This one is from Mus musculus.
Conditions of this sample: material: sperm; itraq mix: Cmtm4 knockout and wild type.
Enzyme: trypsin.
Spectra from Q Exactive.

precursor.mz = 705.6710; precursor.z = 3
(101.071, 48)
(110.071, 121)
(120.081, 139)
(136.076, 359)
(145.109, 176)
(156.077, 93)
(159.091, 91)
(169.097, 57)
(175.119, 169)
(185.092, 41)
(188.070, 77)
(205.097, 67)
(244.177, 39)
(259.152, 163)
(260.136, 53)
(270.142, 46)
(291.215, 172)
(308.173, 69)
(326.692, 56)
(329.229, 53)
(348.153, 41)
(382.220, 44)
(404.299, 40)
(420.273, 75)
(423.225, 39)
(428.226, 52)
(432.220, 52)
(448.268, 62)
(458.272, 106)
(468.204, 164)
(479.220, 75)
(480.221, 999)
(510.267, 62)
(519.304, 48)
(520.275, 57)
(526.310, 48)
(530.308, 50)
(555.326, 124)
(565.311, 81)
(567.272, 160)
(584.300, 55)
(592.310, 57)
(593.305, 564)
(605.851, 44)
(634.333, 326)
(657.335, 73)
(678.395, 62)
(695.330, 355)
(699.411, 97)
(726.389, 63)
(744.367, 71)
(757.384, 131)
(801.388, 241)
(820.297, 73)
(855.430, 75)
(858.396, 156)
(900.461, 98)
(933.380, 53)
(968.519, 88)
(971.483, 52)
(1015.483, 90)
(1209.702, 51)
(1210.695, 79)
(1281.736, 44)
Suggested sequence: [iTRAQ4plex]-YC[Carbamidomethyl]VQYLEDVGSFAYTR
ID confidence: 99%
Explained intensity: 33%
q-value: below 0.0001
Neutral mass: 2113.991 Da
Residues the ladder does not order: A13-T15
Peak identities: immonium Q (101.071), immonium F (120.081), immonium Y (136.076), cleaved tag (145.109), y1 (175.119), b1 (308.173), b2 (468.204), y4 (510.267), b3 (567.272), y5 (657.335), b4 (695.330), y6 (744.367), y7 (801.388), b5 (858.396), y8 (900.461), b6 (971.483), y9 (1015.483)